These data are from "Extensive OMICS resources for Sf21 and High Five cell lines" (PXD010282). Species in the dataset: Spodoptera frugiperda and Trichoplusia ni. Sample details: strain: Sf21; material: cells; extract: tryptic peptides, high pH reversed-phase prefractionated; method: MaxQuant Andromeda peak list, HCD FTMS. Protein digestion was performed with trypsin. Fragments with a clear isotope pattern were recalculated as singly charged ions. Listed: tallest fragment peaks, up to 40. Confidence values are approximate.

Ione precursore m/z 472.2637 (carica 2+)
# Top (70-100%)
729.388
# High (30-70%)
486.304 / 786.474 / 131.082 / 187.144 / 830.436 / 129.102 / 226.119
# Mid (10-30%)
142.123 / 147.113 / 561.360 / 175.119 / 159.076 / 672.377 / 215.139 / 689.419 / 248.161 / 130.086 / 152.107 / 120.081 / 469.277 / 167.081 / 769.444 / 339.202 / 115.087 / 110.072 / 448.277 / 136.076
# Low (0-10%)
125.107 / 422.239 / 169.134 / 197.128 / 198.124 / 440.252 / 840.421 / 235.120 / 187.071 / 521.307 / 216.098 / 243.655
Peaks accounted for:
y1	175.119
y4	486.304
y4++	243.655
y7	729.388
y8	830.436
b2	215.139
y4-NH3	469.277
b2-H2O	197.128
a2	187.144
internal-TGG	216.098
Interpretation: LTGGEPTLR
Probability: 99%
Monoisotopic mass: 942.5134 Da
Intensity explained: 38%
Bonds covered: 4 of 8
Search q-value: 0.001
Observed mass: 942.513 Da
Order taken from the database: G3-E5, P6-L8